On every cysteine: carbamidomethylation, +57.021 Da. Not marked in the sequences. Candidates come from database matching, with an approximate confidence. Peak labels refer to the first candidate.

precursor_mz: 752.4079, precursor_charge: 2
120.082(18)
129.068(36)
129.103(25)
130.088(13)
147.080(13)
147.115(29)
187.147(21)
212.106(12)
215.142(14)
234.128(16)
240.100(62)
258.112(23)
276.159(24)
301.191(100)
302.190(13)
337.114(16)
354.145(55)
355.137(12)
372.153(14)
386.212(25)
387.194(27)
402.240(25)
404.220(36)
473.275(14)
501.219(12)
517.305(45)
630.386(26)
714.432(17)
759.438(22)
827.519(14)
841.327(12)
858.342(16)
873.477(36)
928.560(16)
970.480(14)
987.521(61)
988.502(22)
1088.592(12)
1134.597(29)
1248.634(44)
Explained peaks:
147.115: y1
301.191: y3
402.240: y4
473.275: y5
928.560: y9
1088.592: y10
215.142: b2
129.103: y1-H2O
130.088: y1-NH3
187.147: a2
Shortlist: {"LTSNCTIQIATPGK": "confident"}
Formula: C63H110N18O22S | Share of listed intensity explained: 26% | Protein match: WD repeat-containing protein 43 (WDR43, Q15061) | Taxon: Homo sapiens | Precursor neutral mass: 1502.801 Da | Specificity: one end was not made by the enzyme

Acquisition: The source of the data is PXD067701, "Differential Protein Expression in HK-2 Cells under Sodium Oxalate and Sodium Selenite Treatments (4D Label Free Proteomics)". The sample under study is from Homo sapiens. Experimental condition: strain: HK-2; material: cells; treatment: sodium oxalate. Digestion enzyme: trypsin. Spectra were acquired by HCD fragmentation; the instrument was Q Exactive.